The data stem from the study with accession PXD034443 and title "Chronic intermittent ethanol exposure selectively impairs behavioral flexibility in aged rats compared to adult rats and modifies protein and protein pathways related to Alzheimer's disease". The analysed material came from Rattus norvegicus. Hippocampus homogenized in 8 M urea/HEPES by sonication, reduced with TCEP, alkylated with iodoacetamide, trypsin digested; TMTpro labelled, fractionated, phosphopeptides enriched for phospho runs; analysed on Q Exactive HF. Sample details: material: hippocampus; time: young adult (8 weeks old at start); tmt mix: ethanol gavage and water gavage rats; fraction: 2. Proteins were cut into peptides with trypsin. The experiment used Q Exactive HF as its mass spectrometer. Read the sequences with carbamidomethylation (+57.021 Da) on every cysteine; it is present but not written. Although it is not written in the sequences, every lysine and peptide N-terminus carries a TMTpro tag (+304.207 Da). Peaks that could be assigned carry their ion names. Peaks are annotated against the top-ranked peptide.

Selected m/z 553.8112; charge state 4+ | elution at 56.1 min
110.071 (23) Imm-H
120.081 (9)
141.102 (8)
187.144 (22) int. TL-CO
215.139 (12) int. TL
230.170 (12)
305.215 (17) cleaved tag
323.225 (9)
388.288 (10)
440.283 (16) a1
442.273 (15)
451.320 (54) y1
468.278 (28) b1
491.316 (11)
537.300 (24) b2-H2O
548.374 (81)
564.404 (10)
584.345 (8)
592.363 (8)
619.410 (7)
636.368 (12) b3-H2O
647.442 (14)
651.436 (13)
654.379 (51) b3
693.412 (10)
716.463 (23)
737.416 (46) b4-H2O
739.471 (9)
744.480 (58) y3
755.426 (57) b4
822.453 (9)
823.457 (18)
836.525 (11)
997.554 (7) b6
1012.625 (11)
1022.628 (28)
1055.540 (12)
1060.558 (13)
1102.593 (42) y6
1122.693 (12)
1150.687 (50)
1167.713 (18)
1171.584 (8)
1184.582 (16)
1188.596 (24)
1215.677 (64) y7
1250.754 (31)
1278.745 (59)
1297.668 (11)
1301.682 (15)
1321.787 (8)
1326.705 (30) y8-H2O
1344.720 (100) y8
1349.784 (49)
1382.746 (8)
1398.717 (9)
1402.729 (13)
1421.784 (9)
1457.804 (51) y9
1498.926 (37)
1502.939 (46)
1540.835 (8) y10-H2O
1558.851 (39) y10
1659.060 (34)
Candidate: YSVTLELNEDHRK
Estimated confidence: firm
Could also be: nothing close